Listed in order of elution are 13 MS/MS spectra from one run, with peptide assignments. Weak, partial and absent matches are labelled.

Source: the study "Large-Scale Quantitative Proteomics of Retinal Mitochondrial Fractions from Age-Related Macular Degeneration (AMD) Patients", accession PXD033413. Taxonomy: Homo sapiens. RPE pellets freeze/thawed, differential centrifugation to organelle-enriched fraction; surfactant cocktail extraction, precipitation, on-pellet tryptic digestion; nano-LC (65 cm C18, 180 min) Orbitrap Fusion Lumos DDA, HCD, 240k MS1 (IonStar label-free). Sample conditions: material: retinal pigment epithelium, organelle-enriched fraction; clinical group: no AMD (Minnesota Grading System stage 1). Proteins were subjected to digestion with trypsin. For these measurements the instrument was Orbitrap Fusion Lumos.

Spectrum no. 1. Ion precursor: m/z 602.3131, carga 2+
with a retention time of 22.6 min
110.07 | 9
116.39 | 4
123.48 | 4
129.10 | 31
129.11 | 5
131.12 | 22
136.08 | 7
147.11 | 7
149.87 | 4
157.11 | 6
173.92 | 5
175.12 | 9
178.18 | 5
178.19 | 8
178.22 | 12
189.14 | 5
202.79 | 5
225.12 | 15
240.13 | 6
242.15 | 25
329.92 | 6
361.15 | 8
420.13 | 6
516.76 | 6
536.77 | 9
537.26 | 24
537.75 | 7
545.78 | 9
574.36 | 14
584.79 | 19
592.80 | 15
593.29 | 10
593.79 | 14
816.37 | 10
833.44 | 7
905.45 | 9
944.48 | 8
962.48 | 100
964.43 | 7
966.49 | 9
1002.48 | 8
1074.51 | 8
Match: LQGSEDGLKEK
Estimated confidence: 99%
Bond coverage: 5 of 10
Explained peaks: 147.11 (y1), 574.36 (y5), 905.45 (y8), 962.48 (y9), 545.78 (y10++), 242.15 (b2), 129.10 (y1-H2O), 944.48 (y9-H2O), 536.77 (y10-H2O++), 537.26 (y10-NH3++), 225.12 (b2-NH3)

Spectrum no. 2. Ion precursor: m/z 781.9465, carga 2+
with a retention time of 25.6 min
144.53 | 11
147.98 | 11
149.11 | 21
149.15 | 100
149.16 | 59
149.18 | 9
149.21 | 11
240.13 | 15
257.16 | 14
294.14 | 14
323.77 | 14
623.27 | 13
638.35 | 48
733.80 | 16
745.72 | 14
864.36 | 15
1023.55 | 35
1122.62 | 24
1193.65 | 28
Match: KQLAVAEGKPPEAPK
Estimated confidence: 90%
Bond coverage: 5 of 14
Explained peaks: 638.35 (y6), 1023.55 (y10), 1122.62 (y11), 1193.65 (y12), 257.16 (b2), 240.13 (b2-NH3)

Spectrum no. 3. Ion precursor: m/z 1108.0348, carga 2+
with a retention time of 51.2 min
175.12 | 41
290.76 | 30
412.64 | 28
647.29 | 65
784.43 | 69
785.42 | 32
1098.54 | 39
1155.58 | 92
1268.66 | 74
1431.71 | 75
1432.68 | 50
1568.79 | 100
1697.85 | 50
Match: SFFHQHYLGGQEPTPSNIR
Estimated confidence: 90%
Bond coverage: 7 of 18
Explained peaks: 175.12 (y1), 784.43 (y7), 1098.54 (y10), 1155.58 (y11), 1268.66 (y12), 1431.71 (y13), 1568.79 (y14), 647.29 (b5)

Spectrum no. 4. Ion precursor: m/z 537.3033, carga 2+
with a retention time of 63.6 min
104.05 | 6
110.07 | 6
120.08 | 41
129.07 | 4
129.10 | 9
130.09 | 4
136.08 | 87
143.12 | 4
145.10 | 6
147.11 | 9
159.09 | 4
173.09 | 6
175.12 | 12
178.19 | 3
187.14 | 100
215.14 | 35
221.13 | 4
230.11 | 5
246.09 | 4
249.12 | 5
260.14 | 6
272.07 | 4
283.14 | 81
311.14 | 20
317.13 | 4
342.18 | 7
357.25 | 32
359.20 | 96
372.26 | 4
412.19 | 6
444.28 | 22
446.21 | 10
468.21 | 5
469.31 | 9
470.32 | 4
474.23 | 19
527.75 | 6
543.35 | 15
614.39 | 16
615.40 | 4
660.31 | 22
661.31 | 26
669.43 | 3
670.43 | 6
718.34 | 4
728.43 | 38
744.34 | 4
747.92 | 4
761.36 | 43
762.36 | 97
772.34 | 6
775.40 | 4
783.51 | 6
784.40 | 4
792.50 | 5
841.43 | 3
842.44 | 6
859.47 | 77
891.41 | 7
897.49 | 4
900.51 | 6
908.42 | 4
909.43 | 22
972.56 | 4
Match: TLMNAVSPLK
Estimated confidence: 99%
Bond coverage: 8 of 9
Explained peaks: 147.11 (y1), 357.25 (y3), 444.28 (y4), 543.35 (y5), 614.39 (y6), 728.43 (y7), 859.47 (y8), 972.56 (y9), 215.14 (b2), 129.10 (y1-H2O), 130.09 (y1-NH3), 842.44 (y8-NH3), 187.14 (a2), 317.13 (internal-MNA), 104.05 (Imm-M)
Probable co-eluting peptide: YFTWDPSR, charge 2, m/z 536.25; its peaks: 175.12 (y1), 311.14 (b2), 359.20 (y3), 412.19 (b3), 474.23 (y4), 660.31 (y5), 761.36 (y6), 908.42 (y7)

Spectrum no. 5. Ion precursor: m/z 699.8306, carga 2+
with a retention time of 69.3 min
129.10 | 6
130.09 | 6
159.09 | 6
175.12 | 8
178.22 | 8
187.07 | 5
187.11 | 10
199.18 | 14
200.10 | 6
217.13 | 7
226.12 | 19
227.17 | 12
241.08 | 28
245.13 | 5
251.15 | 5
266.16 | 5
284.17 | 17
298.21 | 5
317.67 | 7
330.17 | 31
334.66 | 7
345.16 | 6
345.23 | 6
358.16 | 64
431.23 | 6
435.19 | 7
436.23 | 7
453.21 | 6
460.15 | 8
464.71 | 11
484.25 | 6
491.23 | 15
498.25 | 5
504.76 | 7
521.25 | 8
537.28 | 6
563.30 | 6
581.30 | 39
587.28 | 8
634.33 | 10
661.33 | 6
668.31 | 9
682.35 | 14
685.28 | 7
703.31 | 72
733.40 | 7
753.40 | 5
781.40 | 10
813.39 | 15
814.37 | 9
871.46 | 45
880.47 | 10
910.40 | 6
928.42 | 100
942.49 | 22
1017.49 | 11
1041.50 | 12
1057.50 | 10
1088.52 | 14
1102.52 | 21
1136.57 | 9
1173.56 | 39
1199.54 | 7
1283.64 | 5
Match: [Acetyl]-TDVLPQPDC[Carbamidomethyl]SPK
Estimated confidence: 90%
Bond coverage: 4 of 11
Explained peaks: 491.23 (y4), 703.31 (y6), 928.42 (y8), 464.71 (y8++), 1041.50 (y9), 358.16 (b3), 129.10 (y1-H2O), 130.09 (y1-NH3), 910.40 (y8-H2O), 241.08 (b2-H2O), 330.17 (a3), 460.15 (internal-PDC[Carbamidomethyl]S)
Probable co-eluting peptide: FPSAQHLVQAGFMTPAEHK, charge 3, m/z 699.35; its peaks: 245.13 (b2), 284.17 (y2), 484.25 (y4), 581.30 (y5), 668.31 (b6), 682.35 (y6), 781.40 (b7), 813.39 (y7), 880.47 (b8), 1017.49 (y9), 1088.52 (y10), 1283.64 (b12)

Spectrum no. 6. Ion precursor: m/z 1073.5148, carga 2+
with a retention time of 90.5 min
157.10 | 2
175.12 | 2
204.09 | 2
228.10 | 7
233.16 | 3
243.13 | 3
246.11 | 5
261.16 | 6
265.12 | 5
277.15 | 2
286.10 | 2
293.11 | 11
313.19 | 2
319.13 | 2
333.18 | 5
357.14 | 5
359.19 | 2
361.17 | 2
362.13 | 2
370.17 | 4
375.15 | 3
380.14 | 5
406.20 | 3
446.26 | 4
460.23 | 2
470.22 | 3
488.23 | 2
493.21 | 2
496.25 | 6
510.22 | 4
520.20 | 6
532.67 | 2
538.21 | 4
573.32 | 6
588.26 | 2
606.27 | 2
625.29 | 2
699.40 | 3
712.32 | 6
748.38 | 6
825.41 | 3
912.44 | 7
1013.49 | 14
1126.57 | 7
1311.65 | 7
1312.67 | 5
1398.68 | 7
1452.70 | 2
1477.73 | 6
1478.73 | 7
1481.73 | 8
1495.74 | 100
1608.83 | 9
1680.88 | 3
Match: YESSALPSGQLTSLSEYASR
Estimated confidence: 99%
Bond coverage: 15 of 19
Explained peaks: 175.12 (y1), 333.18 (y3), 496.25 (y4), 625.29 (y5), 712.32 (y6), 825.41 (y7), 912.44 (y8), 1013.49 (y9), 1126.57 (y10), 1311.65 (y12), 1398.68 (y13), 1495.74 (y14), 748.38 (y14++), 1608.83 (y15), 293.11 (b2), 380.14 (b3), 538.21 (b5), 1477.73 (y14-H2O), 362.13 (b3-H2O), 520.20 (b5-H2O), 265.12 (a2), 510.22 (a5), 228.10 (internal-SSA-H2O), 246.11 (internal-SSA), 359.19 (internal-SSAL), 370.17 (internal-PSGQ), 375.15 (internal-ESSA), 1478.73 (y14-H2O iso1)

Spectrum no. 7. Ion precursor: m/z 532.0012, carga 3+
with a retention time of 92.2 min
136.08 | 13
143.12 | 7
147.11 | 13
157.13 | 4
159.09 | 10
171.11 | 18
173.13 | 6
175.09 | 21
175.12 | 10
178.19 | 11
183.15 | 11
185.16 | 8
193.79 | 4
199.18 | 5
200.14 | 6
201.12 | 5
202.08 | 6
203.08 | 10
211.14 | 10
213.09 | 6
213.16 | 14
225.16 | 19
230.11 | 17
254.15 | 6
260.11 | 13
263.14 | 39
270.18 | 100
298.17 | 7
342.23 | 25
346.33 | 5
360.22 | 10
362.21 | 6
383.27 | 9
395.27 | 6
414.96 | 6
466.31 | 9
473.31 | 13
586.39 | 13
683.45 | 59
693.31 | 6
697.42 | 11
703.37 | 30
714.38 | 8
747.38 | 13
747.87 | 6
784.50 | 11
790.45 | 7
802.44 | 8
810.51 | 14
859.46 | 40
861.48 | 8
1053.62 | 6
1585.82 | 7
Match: IAKPLSSLTPLIAAAK
Estimated confidence: 90%
Bond coverage: 7 of 15
Explained peaks: 147.11 (y1), 360.22 (y4), 473.31 (y5), 586.39 (y6), 683.45 (y7), 342.23 (y7++), 784.50 (y8), 697.42 (b7), 810.51 (b8), 200.14 (y2-H2O), 201.12 (y2-NH3), 1053.62 (y11-H2O), 157.13 (a2), 298.17 (internal-PLS), 395.27 (internal-PLIA)

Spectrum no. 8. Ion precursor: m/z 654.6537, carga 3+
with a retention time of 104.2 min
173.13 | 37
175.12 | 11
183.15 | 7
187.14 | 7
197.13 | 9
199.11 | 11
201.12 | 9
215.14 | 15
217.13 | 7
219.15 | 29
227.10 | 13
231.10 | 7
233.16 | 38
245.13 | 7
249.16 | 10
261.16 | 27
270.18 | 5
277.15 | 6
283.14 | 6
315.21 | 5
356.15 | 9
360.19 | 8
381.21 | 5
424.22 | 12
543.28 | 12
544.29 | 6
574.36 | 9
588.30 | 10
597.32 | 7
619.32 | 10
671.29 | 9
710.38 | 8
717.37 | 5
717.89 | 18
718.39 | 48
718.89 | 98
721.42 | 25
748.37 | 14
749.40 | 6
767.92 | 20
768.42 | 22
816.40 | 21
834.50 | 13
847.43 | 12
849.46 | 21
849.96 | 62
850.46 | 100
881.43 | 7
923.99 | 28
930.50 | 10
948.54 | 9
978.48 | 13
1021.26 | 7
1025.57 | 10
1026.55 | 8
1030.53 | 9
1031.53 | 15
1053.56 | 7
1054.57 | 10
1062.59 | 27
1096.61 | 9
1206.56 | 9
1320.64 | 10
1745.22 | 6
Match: SLPEETVDLMVEHTSFK
Estimated confidence: 90%
Bond coverage: 7 of 16
Explained peaks: 381.21 (y3), 619.32 (y5), 748.37 (y6), 847.43 (y7), 424.22 (y7++), 978.48 (y8), 1206.56 (y10), 881.43 (y15++), 201.12 (b2), 277.15 (y2-NH3), 173.13 (a2), 270.18 (a3)

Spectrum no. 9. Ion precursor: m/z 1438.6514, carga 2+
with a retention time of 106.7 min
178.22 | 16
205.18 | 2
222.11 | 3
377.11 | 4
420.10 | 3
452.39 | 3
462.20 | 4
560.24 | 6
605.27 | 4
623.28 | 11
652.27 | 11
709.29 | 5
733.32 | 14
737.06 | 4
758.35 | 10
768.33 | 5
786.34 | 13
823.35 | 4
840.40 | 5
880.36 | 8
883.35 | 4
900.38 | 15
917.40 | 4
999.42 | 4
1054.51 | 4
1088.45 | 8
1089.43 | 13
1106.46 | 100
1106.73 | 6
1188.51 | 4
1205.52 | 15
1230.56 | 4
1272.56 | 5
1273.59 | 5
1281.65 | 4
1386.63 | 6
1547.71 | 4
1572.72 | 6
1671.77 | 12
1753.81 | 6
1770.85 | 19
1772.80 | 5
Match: TC[Carbamidomethyl]DIKDPSQNINWVVPEGGGGPAYNGM
Estimated confidence: 90%
Bond coverage: 10 of 26
Explained peaks: 652.27 (y6), 709.29 (y7), 880.36 (y10), 1106.46 (y12), 1205.52 (y13), 377.11 (b3), 733.32 (b6), 917.40 (b8), 1386.63 (b12), 1572.72 (b13), 1671.77 (b14), 1770.85 (b15), 1088.45 (y12-H2O), 1089.43 (y12-NH3), 1188.51 (y13-NH3), 900.38 (b8-NH3), 1753.81 (b15-NH3)

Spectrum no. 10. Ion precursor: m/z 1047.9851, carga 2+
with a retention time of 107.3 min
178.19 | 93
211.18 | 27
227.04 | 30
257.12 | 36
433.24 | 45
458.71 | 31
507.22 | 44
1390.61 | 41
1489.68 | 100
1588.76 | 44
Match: YSQQVVEYDEFTTLMNK
Estimated confidence: 60%
Explained peaks: 1390.61 (y11), 1489.68 (y12), 1588.76 (y13), 507.22 (b4), 257.12 (internal-QQ)

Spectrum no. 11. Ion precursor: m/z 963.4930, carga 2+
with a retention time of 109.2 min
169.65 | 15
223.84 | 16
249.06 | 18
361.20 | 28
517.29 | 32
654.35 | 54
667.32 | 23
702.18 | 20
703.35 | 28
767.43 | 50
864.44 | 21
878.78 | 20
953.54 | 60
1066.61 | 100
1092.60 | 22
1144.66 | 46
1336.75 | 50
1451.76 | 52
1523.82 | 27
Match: AGSSTADGNVLSVLHGVWR
Estimated confidence: 90%
Bond coverage: 8 of 18
Explained peaks: 361.20 (y2), 517.29 (y4), 654.35 (y5), 767.43 (y6), 953.54 (y8), 1066.61 (y9), 1336.75 (y12), 1451.76 (y13)

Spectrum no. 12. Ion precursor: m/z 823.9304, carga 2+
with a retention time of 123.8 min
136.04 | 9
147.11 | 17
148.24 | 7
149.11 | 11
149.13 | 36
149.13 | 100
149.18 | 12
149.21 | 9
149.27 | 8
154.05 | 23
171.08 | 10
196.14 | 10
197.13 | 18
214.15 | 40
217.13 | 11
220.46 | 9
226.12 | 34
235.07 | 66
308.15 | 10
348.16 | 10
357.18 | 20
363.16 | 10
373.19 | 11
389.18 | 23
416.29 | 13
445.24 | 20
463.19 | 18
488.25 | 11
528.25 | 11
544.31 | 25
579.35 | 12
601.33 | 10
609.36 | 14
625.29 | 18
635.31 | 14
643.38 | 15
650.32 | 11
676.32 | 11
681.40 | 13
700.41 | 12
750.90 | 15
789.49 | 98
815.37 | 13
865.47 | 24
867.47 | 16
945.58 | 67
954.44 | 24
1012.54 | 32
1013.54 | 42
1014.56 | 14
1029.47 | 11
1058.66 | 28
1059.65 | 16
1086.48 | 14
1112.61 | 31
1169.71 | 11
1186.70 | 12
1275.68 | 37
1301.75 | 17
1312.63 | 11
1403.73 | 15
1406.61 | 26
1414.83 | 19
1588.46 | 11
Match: FPQYVFGQAFTTLK
Estimated confidence: 90%
Bond coverage: 5 of 13
Explained peaks: 147.11 (y1), 609.36 (y5), 865.47 (y8), 1012.54 (y9), 373.19 (b3), 635.31 (b5), 217.13 (a2)

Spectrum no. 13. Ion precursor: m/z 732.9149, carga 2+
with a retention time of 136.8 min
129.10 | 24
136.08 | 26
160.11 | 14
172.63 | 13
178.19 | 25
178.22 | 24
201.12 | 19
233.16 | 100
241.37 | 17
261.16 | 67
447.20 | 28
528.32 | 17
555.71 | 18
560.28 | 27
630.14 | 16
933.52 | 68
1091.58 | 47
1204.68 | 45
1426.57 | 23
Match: IFISAPYWLINK
Estimated confidence: 90%
Bond coverage: 4 of 11
Explained peaks: 933.52 (y7), 261.16 (b2), 1091.58 (b9), 1204.68 (b10), 129.10 (y1-H2O), 233.16 (a2), 201.12 (internal-IS), 447.20 (internal-PYW), 560.28 (internal-PYWL), 136.08 (Imm-Y)